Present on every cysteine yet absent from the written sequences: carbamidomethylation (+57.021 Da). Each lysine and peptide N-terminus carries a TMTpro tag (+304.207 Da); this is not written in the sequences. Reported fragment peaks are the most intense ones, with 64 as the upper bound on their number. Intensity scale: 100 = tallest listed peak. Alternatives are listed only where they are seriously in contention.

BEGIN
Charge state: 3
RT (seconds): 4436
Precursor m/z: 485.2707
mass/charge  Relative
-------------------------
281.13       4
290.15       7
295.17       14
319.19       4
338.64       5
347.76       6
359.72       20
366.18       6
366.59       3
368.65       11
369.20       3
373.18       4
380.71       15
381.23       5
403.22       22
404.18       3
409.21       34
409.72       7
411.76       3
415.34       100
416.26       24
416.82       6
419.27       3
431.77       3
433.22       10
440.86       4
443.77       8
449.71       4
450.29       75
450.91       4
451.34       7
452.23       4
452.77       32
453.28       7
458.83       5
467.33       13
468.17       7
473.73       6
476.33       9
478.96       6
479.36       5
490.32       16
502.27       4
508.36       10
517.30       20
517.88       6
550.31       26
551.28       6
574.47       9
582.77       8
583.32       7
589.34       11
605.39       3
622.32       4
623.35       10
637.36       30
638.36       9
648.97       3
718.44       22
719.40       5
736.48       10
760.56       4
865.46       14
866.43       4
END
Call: NAVEVSFLDR
Conf.: 0.99
Modified residues: only the fixed ones; Chemical formula: C58[13C]7H105N15[15N]2O20; Mass error: +0.4 ppm; Explained intensity: 44%; Measured neutral mass: 1452.790 Da
Fragment matches: 290.15 y2 | 295.17 b3^2+ | 319.19 y5^2+ | 359.72 y6-18^2+ or b4^2+ | 368.65 y6^2+ | 403.22 y3 | 404.18 y3 isotope | 409.21 b5^2+ | 419.27 b1 | 433.22 y7^2+ | 452.77 b6^2+ | 490.32 b2 | 517.30 b7-18^2+ | 550.31 y4 | 551.28 y4 isotope | 582.77 b8^2+ | 589.34 b3 | 637.36 y5 | 638.36 y5 isotope | 718.44 b4 | 736.48 y6 | 865.46 y7 | 866.43 y7 isotope

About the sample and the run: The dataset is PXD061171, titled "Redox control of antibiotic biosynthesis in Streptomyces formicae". The sample was sourced from Streptomyces formicae. Conditions of this sample: material: whole-cell biomass; medium: SFM agar; time: 5 days growth. Peptides were generated by digestion with trypsin. Peptides were fragmented with CID and the spectra were recorded on Orbitrap Eclipse. Fragment m/z values are accurate only to about 0.5.